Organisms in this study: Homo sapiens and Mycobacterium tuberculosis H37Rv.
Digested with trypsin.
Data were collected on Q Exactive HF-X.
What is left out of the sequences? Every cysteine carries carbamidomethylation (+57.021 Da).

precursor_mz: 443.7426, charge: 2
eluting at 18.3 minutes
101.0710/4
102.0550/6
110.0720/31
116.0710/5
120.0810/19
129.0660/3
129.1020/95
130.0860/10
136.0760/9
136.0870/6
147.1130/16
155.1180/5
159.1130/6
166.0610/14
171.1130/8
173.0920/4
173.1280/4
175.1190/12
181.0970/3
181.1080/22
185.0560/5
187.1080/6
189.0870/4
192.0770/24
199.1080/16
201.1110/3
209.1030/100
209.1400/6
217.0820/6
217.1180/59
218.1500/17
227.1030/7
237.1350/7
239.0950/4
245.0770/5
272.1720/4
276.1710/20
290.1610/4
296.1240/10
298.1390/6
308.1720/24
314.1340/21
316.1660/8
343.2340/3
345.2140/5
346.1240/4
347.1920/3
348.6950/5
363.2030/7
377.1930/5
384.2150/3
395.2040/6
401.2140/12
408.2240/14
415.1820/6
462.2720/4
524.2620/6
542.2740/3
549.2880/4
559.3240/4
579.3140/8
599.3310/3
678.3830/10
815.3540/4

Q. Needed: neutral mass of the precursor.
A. In daltons, 885.471, from (m/z − 1.00728) × 2.

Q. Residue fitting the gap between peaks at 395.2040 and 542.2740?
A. Peak-to-peak difference 147.0700; matches phenylalanine (F), residue mass 147.0684.

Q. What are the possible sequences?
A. AHVSFKPT (99%)

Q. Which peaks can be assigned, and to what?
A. y1-H2O (102.0550); imm H (110.0720); imm F (120.0810); internal VS-CO (159.1130); a2 (181.1080); internal VS (187.1080); y2-H2O (199.1080); b2 (209.1030); internal HV-CO (209.1400); y2 (217.1180); internal HV (237.1350); internal FK (276.1710); y5(2+) (290.1610); b3 (308.1720); y3 (345.2140); internal SFK (363.2030); b4-H2O (377.1930); b7(2+) (384.2150); b4 (395.2040); y7(2+) (408.2240); internal VSFK (462.2720); b5-H2O (524.2620); b5 (542.2740); y5 (579.3140); y6 (678.3830)